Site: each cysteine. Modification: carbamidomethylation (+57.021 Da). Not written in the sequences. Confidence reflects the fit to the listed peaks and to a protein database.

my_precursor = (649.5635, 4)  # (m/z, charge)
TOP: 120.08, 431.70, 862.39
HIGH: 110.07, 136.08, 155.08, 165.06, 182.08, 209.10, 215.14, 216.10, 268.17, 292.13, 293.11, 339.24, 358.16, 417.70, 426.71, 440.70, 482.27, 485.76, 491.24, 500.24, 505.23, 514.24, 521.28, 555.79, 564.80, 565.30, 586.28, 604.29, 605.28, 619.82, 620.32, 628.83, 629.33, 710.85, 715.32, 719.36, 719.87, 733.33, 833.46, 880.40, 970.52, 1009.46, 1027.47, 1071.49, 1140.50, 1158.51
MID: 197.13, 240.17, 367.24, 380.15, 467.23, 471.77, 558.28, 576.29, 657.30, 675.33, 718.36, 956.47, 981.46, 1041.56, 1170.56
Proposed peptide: ELSHHEFFMPGLVDTHIHASQY, 0.99
Elemental formula: C118H167N31O34S
Calculated mass: 2594.2012 Da
Precursor mass error: +9.1 ppm
Precursor neutral mass: 2594.225 Da
Annotated peaks: 120.08 Imm-F; 431.70 b(7)-H2O++; 862.39 b(7)-H2O; 268.17 internal-PGL; 719.87 y(13)++ 13C; 155.08 internal-PG; 136.08 Imm-Y; 719.36 y(13)++; 514.24 b(8)++; 1027.47 b(8); 1009.46 b(8)-H2O; 715.32 b(6)-H2O; 215.14 a(2); 880.40 b(7); 440.70 b(7)++; 110.07 Imm-H; 182.08 y(1); 505.23 b(8)-H2O++; 605.28 y(5); 733.33 b(6); 482.27 internal-PGLVD; 586.28 b(5)-H2O; 292.13 y(2)-H2O; 293.11 y(2)-NH3; 604.29 b(5); 358.16 b(6)-H2O++; 710.85 y(13)-NH3++; 1158.51 b(9); 1071.49 y(9); 216.10 internal-SQ; 209.10 internal-HA; 1140.50 b(9)-H2O; 467.23 b(4); 367.24 internal-PGLV; 576.29 a(5); 956.47 y(8); 380.15 y(3)-NH3; 1170.56 y(10); 718.36 y(6)

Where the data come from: Organism: Homo sapiens. Fragmentation method: HCD.